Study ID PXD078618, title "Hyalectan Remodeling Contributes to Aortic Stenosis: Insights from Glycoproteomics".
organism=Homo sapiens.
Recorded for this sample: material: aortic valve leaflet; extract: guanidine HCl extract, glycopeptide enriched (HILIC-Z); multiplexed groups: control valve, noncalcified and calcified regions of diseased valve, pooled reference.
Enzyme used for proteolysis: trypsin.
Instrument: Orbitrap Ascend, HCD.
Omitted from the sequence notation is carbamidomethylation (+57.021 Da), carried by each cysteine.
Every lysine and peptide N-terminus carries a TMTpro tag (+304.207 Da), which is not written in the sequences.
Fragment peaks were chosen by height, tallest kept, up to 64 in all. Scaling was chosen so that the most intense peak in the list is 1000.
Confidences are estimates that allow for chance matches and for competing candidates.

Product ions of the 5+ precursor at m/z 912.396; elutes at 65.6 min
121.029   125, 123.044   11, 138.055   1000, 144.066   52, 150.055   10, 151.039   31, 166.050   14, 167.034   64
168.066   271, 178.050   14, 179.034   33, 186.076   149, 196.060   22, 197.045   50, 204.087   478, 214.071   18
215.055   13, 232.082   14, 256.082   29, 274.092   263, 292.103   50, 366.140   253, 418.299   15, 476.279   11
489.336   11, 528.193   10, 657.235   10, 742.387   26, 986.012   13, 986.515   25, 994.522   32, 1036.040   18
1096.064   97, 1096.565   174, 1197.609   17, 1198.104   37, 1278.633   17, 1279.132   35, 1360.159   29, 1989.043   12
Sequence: LAN[Glycan:HexNAc5Hex6NeuAc2]LTQGEDQYYLR [90%]
Mods: an N-glycan of composition HexNAc5Hex6NeuAc2 on N3; Theoretical neutral mass: 4556.9382 Da; Bonds covered: 3 of 13; Protein match: Clusterin (CLU, P10909); Protein positions: 372-385; Protein's organism: Homo sapiens; Neutral mass: 4556.944 Da
Fragment assignments:
m/z 138.055: oxonium HexNAc fragment
m/z 204.087: oxonium HexNAc
m/z 168.066: oxonium HexNAc-2H2O
m/z 274.092: oxonium NeuAc-H2O
m/z 366.140: oxonium HexHexNAc
m/z 1096.565: Y1^2 13C
m/z 186.076: oxonium HexNAc-H2O
m/z 1096.064: Y1^2
m/z 144.066: oxonium HexNAc fragment
m/z 292.103: oxonium NeuAc
m/z 1198.104: Y2^2 13C
m/z 1279.132: Y3^2 13C
m/z 994.522: Y0^2
m/z 742.387: y5
m/z 1197.609: Y2^2
m/z 1278.633: Y3^2
m/z 418.299: b1
m/z 489.336: b2
m/z 528.193: oxonium Hex2HexNAc
m/z 657.235: oxonium HexHexNAcNeuAc